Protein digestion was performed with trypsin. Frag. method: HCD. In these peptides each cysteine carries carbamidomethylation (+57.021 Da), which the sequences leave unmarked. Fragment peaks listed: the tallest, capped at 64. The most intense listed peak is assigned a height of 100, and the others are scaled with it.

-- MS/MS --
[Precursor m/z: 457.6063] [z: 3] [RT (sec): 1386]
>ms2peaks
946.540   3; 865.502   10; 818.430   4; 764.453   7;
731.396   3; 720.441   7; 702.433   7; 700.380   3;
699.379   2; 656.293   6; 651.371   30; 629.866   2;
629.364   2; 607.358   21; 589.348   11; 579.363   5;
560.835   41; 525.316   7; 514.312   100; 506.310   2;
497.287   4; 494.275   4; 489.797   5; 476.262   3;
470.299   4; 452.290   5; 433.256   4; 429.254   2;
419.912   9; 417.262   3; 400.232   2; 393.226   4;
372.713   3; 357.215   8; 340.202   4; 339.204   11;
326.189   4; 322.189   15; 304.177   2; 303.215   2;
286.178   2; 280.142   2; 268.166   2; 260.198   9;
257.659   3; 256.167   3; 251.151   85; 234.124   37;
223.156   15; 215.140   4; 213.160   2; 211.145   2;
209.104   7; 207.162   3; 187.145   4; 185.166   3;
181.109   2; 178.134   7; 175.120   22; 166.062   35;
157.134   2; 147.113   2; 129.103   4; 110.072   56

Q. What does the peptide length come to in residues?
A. It contains 12 residues.

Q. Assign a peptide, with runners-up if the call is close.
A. IHAAITLHPNKR (prob. 0.99)

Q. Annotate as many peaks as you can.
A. 175.120 (y1), 303.215 (y2), 417.262 (y3), 514.312 (y4), 257.659 (y4++), 651.371 (y5), 326.189 (y5++), 764.453 (y6), 865.502 (y7), 433.256 (y7++), 489.797 (y8++), 525.316 (y9++), 560.835 (y10++), 629.364 (y11++), 419.912 (y11+++), 251.151 (b2), 322.189 (b3), 393.226 (b4), 506.310 (b5), 607.358 (b6), 720.441 (b7), 429.254 (b8++), 400.232 (y3-NH3), 497.287 (y4-NH3), 589.348 (b6-H2O), 702.433 (b7-H2O), 223.156 (a2), 579.363 (a6), 181.109 (internal HA-CO), 187.145 (internal IT-CO), 209.104 (internal HA), 215.140 (internal IT), 256.167 (internal AAI), 268.166 (internal AIT-H2O), 280.142 (internal HAA), 286.178 (internal AIT), 340.202 (internal PNK), 357.215 (internal AAIT), 110.072 (imm H), 629.866 (y11++ 13C)